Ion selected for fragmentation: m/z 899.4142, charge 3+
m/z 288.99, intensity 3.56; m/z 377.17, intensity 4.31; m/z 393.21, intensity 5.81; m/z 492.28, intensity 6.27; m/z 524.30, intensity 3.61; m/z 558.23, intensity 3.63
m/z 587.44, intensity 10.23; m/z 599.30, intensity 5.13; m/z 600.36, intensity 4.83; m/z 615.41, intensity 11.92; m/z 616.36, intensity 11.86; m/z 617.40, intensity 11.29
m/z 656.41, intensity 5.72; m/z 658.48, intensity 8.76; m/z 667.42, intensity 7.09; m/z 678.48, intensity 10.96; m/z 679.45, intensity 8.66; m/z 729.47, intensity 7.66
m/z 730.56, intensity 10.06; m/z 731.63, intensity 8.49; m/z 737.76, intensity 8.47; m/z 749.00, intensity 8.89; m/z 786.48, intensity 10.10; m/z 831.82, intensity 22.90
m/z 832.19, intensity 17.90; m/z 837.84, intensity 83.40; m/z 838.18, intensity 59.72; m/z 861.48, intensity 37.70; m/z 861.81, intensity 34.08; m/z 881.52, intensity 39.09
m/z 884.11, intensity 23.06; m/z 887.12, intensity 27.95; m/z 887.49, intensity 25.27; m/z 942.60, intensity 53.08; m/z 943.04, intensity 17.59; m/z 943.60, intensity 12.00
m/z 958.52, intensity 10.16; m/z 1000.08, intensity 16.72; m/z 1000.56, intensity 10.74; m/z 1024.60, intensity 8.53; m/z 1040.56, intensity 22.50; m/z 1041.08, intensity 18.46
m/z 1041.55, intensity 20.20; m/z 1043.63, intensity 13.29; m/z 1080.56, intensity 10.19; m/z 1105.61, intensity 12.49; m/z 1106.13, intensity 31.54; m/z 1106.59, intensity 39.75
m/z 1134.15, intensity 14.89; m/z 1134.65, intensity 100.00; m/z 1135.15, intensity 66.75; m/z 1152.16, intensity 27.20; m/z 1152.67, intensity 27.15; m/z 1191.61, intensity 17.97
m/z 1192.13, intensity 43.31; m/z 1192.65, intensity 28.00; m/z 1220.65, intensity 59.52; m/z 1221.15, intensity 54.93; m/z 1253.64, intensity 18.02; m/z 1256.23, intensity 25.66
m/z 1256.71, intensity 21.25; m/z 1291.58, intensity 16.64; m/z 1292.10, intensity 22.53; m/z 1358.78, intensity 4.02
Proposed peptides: {"NAAGDGPDN[Deamidated]GSSDLILEVMHQIGDNR": "low", "NAAGDGPDNGSSDLILEVMHQ[Deamidated]IGDNR": "very low", "NAAGDGPDNGSSDLILEVMHQIGDN[Deamidated]R": "very low"}
Same sequence; the site is what is uncertain.
From protein: ATP synthase subunit beta (atpD, A0A1W1WG86); Protein positions: 39-64; Taxon: Sulfobacillus thermosulfidooxidans
Annotation for the leading candidate: 1134.65 y21++; 837.84 y24+++; 1220.65 y23++; 942.60 y17++; 1192.13 y22++; 861.48 y25+++ or y15-H2O++; 1106.13 y20++; 1256.23 y24++; 1000.08 y18++; 1291.58 y25++; 737.76 y20+++; 656.41 y11++; 288.99 y2

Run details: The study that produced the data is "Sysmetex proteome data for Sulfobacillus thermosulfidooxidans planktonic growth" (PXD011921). The sample derives from Sulfobacillus thermosulfidooxidans. Recorded for this sample: strain: DSM 9293; genome: GCF_900176145.1; material: planktonic cells. Digestion enzyme: trypsin. MS used: LTQ Orbitrap Elite. Fragment masses are of low resolution, good to about 0.5 m/z.